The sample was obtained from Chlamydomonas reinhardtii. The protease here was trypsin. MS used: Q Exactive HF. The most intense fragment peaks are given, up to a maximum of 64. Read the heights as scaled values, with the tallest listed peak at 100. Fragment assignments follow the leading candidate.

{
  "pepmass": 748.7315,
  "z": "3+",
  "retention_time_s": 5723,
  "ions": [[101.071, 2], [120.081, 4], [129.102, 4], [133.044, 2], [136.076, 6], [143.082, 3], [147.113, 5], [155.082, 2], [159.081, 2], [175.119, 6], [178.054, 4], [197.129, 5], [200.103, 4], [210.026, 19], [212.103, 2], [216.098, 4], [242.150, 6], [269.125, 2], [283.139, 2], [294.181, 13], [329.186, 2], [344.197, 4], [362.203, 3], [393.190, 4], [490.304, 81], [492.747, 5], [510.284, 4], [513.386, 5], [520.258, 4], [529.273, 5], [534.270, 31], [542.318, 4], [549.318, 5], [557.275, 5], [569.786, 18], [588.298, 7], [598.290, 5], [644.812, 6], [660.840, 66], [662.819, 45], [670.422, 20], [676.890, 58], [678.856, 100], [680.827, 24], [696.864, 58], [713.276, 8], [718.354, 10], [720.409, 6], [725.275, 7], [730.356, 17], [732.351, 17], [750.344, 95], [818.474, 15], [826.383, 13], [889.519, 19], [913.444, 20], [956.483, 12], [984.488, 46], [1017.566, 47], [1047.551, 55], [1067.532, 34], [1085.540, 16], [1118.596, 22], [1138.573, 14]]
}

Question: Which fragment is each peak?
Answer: 147.113 y1 +K, 294.181 y2 +F, 197.129 y3^2 +V, 490.304 y4 +P, 818.474 y7 +SQL, 889.519 y8 +A, 1017.566 y10 +GA, 143.082 b2 +AA, 242.150 b3 +V, 549.318 b6 +IGH, 913.444 b10, 984.488 b11 +A, 492.747 b11^2, 1085.540 b12 +T, 129.102 y1-H2O, 1067.532 b12-H2O, 534.270 b12-H2O^2, 1138.573 b13-H2O, 569.786 b13-H2O^2, 200.103 int(AAG), 344.197 int(PVF), 101.071 imm Q, 120.081 imm F, 136.076 imm Y

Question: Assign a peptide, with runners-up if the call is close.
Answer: AAVIGHSYGGATAAGAASQLPVFK (prob. 99%)

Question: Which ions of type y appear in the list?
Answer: y1, y2, y3, y4, y7, y8 and y10.

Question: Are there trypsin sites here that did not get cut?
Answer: None were missed.

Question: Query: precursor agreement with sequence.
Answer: The theoretical m/z is 748.7306, which gives an error of +1.2 ppm.

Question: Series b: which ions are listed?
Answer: b2, b3, b6, b10, b11 and b12.